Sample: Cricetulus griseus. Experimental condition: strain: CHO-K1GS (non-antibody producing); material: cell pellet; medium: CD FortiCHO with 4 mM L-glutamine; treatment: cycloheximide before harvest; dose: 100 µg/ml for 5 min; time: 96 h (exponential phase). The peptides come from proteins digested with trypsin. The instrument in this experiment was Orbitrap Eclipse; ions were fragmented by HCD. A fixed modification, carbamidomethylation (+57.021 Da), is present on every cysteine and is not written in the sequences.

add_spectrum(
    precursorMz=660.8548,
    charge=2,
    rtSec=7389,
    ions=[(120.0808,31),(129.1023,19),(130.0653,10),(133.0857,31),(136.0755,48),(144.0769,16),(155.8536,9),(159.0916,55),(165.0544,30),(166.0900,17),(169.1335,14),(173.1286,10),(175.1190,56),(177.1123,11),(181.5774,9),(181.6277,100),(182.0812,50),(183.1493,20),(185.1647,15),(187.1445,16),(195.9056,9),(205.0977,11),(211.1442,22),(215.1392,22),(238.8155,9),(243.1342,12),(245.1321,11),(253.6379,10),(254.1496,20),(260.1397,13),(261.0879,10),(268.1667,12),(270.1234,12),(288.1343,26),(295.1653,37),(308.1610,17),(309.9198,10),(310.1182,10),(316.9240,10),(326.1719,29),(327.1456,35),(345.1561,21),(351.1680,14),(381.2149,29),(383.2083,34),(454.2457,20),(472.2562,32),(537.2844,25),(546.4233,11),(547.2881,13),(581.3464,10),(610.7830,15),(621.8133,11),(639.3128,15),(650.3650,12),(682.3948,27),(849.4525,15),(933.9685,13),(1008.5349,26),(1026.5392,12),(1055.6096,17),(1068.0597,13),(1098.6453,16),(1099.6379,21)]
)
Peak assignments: y1 +Y = 182.08, y2 +L = 295.17, y5 +WGT = 639.31, y7 +PI = 849.45, b2 +WT = 288.13, b4 +LA = 472.26, b6 +PI = 682.39, b9 +WGT = 1026.54, b2-H2O = 270.12, b3-H2O = 383.21, b4-H2O = 454.25, b9-H2O = 1008.53, a2 = 260.14, internal WGT-H2O = 327.15, internal WGT = 345.16, Y immonium = 136.08, W immonium = 159.09
Match: WTLAPIWGTLY
Probability: 99%
Lower-ranked matches: nothing close
Calculated monoisotopic mass: 1319.6914 Da; Bonds covered: 5 of 10; Termini: one end was not made by the enzyme; Order not shown by the fragments: W1-T2, L3-A4, P5-I6, W7-T9